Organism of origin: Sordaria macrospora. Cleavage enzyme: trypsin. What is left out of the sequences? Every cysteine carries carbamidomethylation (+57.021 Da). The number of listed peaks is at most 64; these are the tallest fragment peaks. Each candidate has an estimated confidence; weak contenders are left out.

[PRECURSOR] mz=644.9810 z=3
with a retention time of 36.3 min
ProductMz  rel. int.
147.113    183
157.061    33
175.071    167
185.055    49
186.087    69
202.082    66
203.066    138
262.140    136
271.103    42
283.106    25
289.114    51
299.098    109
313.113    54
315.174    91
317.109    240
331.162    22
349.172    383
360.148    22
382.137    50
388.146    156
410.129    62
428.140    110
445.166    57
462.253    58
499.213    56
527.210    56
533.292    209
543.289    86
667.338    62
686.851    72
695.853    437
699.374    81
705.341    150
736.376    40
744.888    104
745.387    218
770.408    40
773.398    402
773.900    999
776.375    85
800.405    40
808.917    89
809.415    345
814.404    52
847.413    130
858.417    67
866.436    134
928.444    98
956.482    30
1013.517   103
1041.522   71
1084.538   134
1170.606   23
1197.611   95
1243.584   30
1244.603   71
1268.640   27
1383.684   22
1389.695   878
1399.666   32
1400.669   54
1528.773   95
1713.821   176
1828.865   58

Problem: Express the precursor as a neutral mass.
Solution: In daltons, 1931.921, from (m/z − 1.00728) × 3.

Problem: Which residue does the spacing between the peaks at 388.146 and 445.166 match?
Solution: The peaks are 57.020 apart, matching glycine (G) with residue mass 57.021.

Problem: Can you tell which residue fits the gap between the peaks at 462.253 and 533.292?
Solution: The distance between the peaks is 71.039, which fits the residue mass of alanine (A), 71.037.

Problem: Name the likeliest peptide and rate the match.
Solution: DSNAGVGTRLN(deam)AAGDAISDK
Probability: 95%
Could also be: -

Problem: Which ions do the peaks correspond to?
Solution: 147.113: y1 | 175.071: a2 | 185.055: b2-H2O | 186.087: int(NA) | 202.082: int(SN) | 203.066: b2 | 262.140: y2 | 289.114: a3 | 299.098: b3-H2O | 317.109: b3 | 331.162: y3-H2O | 349.172: y3 | 360.148: a4 | 388.146: b4 | 428.140: b5-NH3 | 445.166: b5 | 462.253: y4 | 527.210: b6-NH3 | 533.292: y5 | 705.341: y7 | 736.376: y15-NH3++ | 744.888: y15++ | 773.398: y16++ | 776.375: y8 | 800.405: y17-NH3++ | 808.917: y17++ | 847.413: y9 | 1389.695: y14

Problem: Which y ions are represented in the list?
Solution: y1, y2, y3, y4, y5, y7, y8, y9, y14, y15, y16 and y17.